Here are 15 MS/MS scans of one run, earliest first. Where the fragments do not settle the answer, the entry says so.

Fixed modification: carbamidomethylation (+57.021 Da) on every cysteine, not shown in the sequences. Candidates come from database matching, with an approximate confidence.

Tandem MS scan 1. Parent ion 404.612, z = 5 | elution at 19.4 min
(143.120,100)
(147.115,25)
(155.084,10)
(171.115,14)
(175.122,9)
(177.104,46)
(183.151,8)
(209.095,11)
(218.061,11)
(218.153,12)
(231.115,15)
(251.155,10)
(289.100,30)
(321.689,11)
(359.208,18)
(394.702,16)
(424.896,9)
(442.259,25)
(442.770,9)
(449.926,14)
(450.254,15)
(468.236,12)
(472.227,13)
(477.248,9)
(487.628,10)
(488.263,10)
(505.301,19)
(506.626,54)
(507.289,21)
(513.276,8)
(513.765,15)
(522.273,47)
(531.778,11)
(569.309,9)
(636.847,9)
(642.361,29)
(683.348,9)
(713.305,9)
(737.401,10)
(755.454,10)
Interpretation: GFNKNDAPLHEINGDHLK
P(correct): 90%
PTMs: none
Share of listed intensity explained: 16%
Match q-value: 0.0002
Protein: Glypican-4 (GPC4, O75487)
Labelled peaks:
147.115,y1
569.309,y5
683.348,y6
531.778,y9++
636.847,y11++
424.896,y11+++
177.104,a2

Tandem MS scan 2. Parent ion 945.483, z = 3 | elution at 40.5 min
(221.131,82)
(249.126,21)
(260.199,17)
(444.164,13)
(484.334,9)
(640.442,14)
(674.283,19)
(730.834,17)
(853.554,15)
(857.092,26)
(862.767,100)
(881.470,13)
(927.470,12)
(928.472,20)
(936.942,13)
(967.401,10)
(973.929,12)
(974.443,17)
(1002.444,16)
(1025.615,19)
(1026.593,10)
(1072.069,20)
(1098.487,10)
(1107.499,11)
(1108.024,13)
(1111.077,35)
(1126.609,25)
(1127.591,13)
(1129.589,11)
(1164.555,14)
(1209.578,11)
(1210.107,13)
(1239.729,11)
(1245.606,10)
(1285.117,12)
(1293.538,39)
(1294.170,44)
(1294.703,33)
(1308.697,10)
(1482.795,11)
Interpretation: TFPACDGSHNKHNELTGDNVGPLILK
P(correct): 90%
PTMs: only the fixed ones
Share of listed intensity explained: 42%
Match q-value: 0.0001
Protein: CDGSH iron-sulfur domain-containing protein 2 (CISD2, Q8N5K1)
Labelled peaks:
260.199,y2
640.442,y6
853.554,y8
1025.615,y10
1239.729,y12
1482.795,y14
1072.069,y20++
1129.589,y21++
1209.578,y22++
862.767,y24+++
249.126,b2
1285.117,y24-NH3++
221.131,a2

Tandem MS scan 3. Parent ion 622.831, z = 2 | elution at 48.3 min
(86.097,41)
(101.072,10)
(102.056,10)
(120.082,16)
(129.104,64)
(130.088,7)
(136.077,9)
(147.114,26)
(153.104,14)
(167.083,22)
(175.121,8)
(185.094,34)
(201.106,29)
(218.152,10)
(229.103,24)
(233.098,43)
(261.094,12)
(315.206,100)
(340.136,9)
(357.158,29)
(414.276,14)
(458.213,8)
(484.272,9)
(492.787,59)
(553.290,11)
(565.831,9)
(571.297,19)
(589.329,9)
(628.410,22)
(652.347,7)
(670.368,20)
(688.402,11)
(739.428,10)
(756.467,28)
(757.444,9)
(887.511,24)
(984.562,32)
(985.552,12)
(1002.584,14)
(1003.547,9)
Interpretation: EMPMQTLVPAK
P(correct): 99%
PTMs: none
Share of listed intensity explained: 73%
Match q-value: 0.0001
Protein: Prosaposin (PSAP, P07602)
Labelled peaks:
147.114,y1
218.152,y2
315.206,y3
414.276,y4
628.410,y6
756.467,y7
887.511,y8
984.562,y9
492.787,y9++
261.094,b2
129.104,y1-H2O
130.088,y1-NH3
484.272,y9-NH3++
340.136,b3-H2O
102.056,a1
233.098,a2
201.106,int(MP-CO)
229.103,int(MP)
458.213,int(PMQT)
571.297,int(PMQTL)
670.368,int(PMQTLV)
86.097,Imm-L/I
101.072,Imm-Q

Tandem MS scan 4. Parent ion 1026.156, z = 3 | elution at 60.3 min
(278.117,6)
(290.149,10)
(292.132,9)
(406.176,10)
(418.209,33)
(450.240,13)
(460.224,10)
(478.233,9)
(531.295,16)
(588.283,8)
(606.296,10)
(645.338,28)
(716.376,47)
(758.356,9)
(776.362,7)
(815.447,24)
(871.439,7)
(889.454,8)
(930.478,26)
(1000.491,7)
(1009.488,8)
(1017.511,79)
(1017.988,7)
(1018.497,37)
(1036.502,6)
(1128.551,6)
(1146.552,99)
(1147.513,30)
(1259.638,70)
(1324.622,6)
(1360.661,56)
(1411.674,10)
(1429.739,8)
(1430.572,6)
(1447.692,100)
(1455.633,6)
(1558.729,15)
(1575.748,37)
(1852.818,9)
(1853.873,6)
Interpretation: AVEAAHTFFVANPEHMEMQQNIENYR
P(correct): 60%
Labelled peaks:
1455.633,y11
290.149,b6++
460.224,y7-NH3++

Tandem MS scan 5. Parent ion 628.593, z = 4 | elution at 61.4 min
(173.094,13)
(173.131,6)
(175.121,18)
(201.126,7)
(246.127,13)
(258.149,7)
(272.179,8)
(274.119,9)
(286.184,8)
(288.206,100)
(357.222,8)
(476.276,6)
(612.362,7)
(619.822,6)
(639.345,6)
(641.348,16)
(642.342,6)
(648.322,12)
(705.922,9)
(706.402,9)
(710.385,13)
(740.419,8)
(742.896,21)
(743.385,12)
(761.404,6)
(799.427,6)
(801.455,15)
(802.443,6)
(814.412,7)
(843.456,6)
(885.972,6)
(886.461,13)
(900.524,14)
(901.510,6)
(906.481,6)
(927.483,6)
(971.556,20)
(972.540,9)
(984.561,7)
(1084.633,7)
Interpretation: KPVVCGVSSLGIDHTSLLGDTVEK
P(correct): 90%
PTMs: only the fixed ones
Share of listed intensity explained: 26%
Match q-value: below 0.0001
Protein: Folylpolyglutamate synthase, mitochondrial (FPGS, Q05932)
Labelled peaks:
476.276,y4
648.322,y6
761.404,y7
742.896,y14++
799.427,y15++
886.461,y17++
641.348,b6
740.419,b7
258.149,y2-H2O
357.222,y3-H2O
743.385,y7-H2O
927.483,y18-NH3++

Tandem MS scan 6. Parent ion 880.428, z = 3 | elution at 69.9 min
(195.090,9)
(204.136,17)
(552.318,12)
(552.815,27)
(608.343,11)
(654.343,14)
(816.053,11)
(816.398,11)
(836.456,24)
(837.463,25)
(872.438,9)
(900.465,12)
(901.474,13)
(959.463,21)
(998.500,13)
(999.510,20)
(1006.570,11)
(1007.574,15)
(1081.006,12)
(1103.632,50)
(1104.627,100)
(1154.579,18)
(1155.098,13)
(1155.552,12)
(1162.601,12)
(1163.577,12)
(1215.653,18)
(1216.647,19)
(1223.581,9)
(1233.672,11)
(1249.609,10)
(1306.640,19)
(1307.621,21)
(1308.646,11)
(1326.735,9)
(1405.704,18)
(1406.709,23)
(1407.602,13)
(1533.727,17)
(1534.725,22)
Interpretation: HGHFGWPGWEMGPPGNWSPRPPR
P(correct): 60%
Labelled peaks:
959.463,y17++
1081.006,y19++
195.090,b2

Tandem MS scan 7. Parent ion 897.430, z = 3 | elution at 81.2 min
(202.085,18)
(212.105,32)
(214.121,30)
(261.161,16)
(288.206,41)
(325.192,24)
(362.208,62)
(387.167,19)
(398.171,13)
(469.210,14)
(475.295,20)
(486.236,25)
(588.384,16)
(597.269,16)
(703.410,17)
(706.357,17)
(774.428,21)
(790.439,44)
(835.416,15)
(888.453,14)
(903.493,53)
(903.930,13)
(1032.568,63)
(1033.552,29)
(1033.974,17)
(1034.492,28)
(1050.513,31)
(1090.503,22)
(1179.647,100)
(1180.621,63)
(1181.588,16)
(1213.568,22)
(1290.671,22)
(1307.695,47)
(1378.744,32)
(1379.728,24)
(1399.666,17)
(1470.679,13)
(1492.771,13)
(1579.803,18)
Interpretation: DAPNLICTPHTAWYSEQASLEMR
P(correct): 90%
PTMs: only the fixed ones
Share of listed intensity explained: 14%
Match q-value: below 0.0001
Protein: C-terminal-binding protein 2 (CTBP2, P56545)
Labelled peaks:
706.357,y6
1050.513,y9
1213.568,y10
1399.666,y11
1470.679,y12
1033.974,y17++
1090.503,y18++
398.171,b4

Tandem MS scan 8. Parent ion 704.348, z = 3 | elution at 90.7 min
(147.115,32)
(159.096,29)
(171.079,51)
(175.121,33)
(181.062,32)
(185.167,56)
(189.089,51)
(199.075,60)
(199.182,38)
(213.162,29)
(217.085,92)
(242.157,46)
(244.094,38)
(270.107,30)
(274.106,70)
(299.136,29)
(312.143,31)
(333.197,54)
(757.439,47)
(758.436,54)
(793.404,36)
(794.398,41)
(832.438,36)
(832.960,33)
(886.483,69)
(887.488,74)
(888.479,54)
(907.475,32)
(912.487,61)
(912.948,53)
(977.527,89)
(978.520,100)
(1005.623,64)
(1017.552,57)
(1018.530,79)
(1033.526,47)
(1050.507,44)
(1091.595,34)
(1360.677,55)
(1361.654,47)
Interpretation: (+42.01)-SSACDAGDHYPLHLLVWK
P(correct): 90%
PTMs: acetylation on the N-terminus
Share of listed intensity explained: 24%
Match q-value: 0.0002
Protein: Ankyrin repeat domain-containing protein 13A (ANKRD13A, Q8IZ07)
Labelled peaks:
147.115,y1
333.197,y2
1005.623,y8
832.438,y14++
217.085,b2
199.075,b2-H2O
270.107,b3-H2O
189.089,a2
244.094,int(DAG)
159.096,Imm-W

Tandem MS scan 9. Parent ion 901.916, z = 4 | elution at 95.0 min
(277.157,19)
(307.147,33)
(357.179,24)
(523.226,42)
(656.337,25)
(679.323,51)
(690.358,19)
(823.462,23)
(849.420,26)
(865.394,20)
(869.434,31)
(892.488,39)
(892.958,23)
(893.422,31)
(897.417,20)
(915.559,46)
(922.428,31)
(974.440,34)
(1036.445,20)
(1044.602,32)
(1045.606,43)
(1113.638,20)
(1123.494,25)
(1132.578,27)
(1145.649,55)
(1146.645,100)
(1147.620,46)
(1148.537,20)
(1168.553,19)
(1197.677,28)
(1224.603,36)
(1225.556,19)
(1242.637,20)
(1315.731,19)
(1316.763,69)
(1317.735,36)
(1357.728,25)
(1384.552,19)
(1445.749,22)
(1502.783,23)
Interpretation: GEGPIWLDNLHCTGNEATLAACTSNGWGVTDCK
P(correct): 60%
Labelled peaks:
307.147,y2
523.226,y4
679.323,y6
865.394,y7
922.428,y8
1036.445,y9
1123.494,y10
1384.552,y12
897.417,b16++
974.440,b18-H2O++

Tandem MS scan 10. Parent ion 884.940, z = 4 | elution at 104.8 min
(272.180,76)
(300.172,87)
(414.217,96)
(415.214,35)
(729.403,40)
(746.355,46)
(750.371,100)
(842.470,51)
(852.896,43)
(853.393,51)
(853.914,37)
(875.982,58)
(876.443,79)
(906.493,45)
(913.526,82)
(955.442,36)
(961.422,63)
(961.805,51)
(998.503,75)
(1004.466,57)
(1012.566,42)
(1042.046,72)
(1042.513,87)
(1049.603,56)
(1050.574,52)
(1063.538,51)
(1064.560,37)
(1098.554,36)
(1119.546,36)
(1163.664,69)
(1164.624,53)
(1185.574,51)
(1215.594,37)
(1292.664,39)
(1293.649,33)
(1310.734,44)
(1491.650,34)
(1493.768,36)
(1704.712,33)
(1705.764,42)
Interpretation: IWNLEGVQTAHFVLHSPGMSVCWHPEETFK
P(correct): 60%
Labelled peaks:
750.371,y6
852.896,y14++
300.172,b2
414.217,b3
272.180,a2
853.393,y14++ iso1

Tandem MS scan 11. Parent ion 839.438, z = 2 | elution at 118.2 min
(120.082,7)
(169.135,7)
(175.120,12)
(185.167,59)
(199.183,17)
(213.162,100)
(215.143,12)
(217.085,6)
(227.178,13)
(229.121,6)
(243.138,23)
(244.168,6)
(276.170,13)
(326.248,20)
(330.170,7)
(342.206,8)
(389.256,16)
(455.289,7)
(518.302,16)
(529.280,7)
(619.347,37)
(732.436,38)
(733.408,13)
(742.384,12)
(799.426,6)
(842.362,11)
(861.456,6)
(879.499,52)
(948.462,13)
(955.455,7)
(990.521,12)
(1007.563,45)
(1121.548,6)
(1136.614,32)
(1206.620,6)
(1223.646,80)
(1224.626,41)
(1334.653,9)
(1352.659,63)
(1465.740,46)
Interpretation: LLDNTMEIFDIEPK
P(correct): 90%
PTMs: none
Share of listed intensity explained: 8%
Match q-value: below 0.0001
Protein: FERM, ARHGEF and pleckstrin domain-containing protein 2 (FARP2, O94887)
Labelled peaks:
244.168,y2
990.521,y8
1121.548,y9
227.178,b2
342.206,b3
199.183,a2
120.082,Imm-F
Likely interfering peptide: VLLESEQFLTELTR (2+, m/z 839.47): y1 175.120, b2 213.162, y2 276.170, b3 326.248, y3 389.256, b4 455.289, y4 518.302, y5 619.347, y6 732.436, b7 799.426, y7 879.499, y8 1007.563

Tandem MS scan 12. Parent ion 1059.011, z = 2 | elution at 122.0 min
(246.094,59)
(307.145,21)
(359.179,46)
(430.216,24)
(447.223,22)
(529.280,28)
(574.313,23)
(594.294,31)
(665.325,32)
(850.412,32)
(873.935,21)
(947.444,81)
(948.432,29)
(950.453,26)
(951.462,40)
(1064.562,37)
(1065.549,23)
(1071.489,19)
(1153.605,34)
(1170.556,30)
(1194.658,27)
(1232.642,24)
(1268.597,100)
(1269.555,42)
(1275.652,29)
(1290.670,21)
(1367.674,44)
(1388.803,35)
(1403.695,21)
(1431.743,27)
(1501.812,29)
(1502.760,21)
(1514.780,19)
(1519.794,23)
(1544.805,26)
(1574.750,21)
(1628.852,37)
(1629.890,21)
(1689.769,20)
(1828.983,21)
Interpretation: YQWHVEDLVPWIEDCK
P(correct): 60%
Labelled peaks:
307.145,y2
947.444,y7
1071.489,b8
1170.556,b9

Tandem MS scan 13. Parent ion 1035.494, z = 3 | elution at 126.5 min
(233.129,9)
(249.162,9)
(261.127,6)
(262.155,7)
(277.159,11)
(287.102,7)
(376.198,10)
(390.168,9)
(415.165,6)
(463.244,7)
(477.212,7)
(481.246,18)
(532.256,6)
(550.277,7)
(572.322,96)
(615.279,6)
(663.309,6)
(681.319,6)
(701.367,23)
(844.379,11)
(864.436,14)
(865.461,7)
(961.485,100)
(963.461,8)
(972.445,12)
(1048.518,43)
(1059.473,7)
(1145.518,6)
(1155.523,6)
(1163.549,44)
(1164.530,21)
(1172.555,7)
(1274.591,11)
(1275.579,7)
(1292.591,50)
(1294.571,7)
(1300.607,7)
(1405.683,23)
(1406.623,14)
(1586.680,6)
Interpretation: IYWSMYQSLQGNDLLEDSPYEPVNSR
P(correct): 99%
PTMs: none
Share of listed intensity explained: 88%
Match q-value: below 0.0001
Protein: GDNF family receptor alpha-1 (GFRA1, P56159)
Labelled peaks:
262.155,y2
376.198,y3
572.322,y5
701.367,y6
864.436,y7
961.485,y8
481.246,y8++
1048.518,y9
1163.549,y10
1292.591,y11
1405.683,y12
277.159,b2
463.244,b3
550.277,b4
681.319,b5
844.379,b6
972.445,b7
1059.473,b8
1172.555,b9
1300.607,b10
1274.591,y11-H2O
1275.579,y11-NH3
532.256,b4-H2O
663.309,b5-H2O
1155.523,b9-NH3
249.162,a2
233.129,int(PY-CO)
261.127,int(PY)
287.102,int(GND)
390.168,int(PYE)
415.165,int(QGND)

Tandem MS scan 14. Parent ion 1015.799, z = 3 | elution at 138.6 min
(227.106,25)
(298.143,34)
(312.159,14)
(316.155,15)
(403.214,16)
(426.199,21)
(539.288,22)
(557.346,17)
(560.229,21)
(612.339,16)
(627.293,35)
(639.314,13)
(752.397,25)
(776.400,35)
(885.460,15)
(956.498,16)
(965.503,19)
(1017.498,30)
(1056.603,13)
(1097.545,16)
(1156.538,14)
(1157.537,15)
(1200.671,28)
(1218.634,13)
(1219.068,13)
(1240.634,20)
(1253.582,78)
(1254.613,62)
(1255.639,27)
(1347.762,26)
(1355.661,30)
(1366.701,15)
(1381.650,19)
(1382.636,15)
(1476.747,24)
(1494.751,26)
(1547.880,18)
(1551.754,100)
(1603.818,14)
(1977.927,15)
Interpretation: SDLWSCGITAIEMAEGAPPLCDMHPMR
P(correct): 60%
Labelled peaks:
403.214,y3
1253.582,y10
627.293,y10++
316.155,b3
298.143,b3-H2O

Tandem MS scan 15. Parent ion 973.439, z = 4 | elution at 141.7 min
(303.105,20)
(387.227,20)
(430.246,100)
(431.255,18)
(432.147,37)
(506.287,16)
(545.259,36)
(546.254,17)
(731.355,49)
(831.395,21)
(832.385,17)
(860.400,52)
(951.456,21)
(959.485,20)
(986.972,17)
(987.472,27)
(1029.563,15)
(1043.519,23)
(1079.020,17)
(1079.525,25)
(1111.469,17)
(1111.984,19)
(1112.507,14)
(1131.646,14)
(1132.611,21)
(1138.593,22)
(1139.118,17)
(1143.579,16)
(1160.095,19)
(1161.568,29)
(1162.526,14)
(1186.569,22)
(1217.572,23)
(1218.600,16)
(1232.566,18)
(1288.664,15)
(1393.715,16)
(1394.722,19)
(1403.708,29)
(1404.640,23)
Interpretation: SMNGALAFVDTSDCTVMNIAEHYMASDVEWDPTGR
P(correct): 60%
Labelled peaks:
430.246,y4
731.355,y6
860.400,y7
1232.566,y11

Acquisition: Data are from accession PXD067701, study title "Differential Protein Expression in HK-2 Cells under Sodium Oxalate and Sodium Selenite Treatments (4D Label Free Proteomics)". The sample was taken from Homo sapiens. Recorded for this sample: strain: HK-2; material: cells. Digestion: trypsin. The instrument in this experiment was Q Exactive; ions were fragmented by HCD.